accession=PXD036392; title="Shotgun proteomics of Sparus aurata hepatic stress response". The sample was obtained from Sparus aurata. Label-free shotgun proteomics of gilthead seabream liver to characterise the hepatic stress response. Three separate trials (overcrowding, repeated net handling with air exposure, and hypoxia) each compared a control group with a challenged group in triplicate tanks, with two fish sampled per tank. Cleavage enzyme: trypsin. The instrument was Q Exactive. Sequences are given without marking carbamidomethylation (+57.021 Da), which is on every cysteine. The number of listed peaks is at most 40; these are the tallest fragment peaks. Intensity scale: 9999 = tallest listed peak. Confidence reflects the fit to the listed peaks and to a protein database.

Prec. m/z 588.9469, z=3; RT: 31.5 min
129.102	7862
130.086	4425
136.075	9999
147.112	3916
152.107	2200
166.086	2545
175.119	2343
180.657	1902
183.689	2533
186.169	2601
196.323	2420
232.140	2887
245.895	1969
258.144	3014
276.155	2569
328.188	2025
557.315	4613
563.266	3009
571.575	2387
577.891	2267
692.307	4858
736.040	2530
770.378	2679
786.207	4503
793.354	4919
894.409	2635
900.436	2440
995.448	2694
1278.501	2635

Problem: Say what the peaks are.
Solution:
  147.112 y1 +K
  276.155 y2 +E
  563.266 y5 +ASE
  692.307 y6 +E
  793.354 y7 +T
  894.409 y8 +T
  995.448 y9 +T
  770.378 b6
  129.102 y1-H2O
  130.086 y1-NH3
  258.144 y2-H2O

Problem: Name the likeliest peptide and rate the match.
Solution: KHEDFLTTTEASEEK (0.99)